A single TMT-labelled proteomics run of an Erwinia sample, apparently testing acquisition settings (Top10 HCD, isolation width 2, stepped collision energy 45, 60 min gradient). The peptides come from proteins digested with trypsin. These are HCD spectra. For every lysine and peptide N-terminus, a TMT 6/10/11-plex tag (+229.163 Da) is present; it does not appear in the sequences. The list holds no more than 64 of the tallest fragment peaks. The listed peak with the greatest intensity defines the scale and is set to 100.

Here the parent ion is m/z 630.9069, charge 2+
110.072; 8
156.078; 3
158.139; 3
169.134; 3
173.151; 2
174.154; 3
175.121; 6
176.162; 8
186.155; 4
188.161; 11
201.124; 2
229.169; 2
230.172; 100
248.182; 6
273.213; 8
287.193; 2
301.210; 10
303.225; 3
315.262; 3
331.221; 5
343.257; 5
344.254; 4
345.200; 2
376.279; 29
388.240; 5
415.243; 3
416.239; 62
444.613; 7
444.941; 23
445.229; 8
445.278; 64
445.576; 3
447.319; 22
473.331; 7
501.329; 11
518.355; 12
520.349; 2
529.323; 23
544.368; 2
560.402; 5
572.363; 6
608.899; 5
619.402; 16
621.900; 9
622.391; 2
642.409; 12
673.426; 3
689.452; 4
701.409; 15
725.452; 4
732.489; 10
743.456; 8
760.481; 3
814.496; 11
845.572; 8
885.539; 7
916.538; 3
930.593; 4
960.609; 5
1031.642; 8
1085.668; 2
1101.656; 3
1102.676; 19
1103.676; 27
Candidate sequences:
- ADIITAAK	near certain, 99%
Calculated mass: 1259.7855 Da; Share of listed intensity explained: 55%; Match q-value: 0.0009
Fragment matches: 376.28 y1+, 447.32 y2+, 518.36 y3+, 619.40 y4+, 732.49 y5+, 845.57 y6+, 960.61 y7+, 301.21 b1+, 416.24 b2+, 529.32 b3+, 642.41 b4+, 743.46 b5+, 814.50 b6+, 885.54 b7+, 725.45 b5-H2O+, 273.21 a1+, 388.24 a2+, 501.33 a3+, 621.90 p-H2O++, 622.39 p-NH3++, 230.17 intact tag